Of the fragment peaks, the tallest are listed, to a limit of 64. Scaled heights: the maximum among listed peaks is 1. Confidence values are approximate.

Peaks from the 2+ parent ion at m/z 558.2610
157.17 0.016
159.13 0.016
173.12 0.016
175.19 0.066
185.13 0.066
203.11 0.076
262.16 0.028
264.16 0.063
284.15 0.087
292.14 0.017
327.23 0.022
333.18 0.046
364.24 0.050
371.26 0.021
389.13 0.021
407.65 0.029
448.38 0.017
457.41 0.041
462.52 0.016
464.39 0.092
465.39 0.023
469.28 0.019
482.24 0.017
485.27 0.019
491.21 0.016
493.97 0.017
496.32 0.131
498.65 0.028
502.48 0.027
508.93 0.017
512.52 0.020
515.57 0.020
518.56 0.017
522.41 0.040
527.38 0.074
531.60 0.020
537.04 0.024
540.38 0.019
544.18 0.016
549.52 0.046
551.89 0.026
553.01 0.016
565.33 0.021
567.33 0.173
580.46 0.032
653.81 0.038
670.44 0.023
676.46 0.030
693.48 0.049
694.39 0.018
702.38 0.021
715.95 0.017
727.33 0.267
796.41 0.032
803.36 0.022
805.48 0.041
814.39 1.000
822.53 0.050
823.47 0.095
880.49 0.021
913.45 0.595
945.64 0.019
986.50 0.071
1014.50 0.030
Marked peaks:
- 262.16: y_2
- 333.18: y_3
- 496.32: y_4
- 567.33: y_5
- 727.33: y_6
- 364.24: y_6++
- 814.39: y_7
- 913.45: y_8
- 457.41: y_8++
- 1014.50: y_9
- 203.11: b_2
- 389.13: b_4
- 796.41: y_7-H2O
- 185.13: b_2-H2O
- 371.26: b_4-H2O
- 284.15: b_3-H2O or y_5++
First choice: TTVSC(+57.02)AYASR
Chance of being right: 99%
Mods: carbamidomethylation on C5; Formula: C45H74N14O17S; Precursor error: -0.2 ppm; Explained intensity: 65%; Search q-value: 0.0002

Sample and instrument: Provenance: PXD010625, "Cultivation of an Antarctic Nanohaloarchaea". The sample: run type: fraction series; organism: Candidatus Nanohaloarchaeum antarcticus with Halorubrum lacusprofundi (enrichment co-culture); material: cells (whole cell protein extract); extract: SDS-PAGE gel slice, in-gel trypsin digest; fraction: gel slice below 52 kDa. The proteins were cleaved with trypsin. The data come from Orbitrap Fusion Lumos. Fragment masses are of low resolution, good to about 0.5 m/z.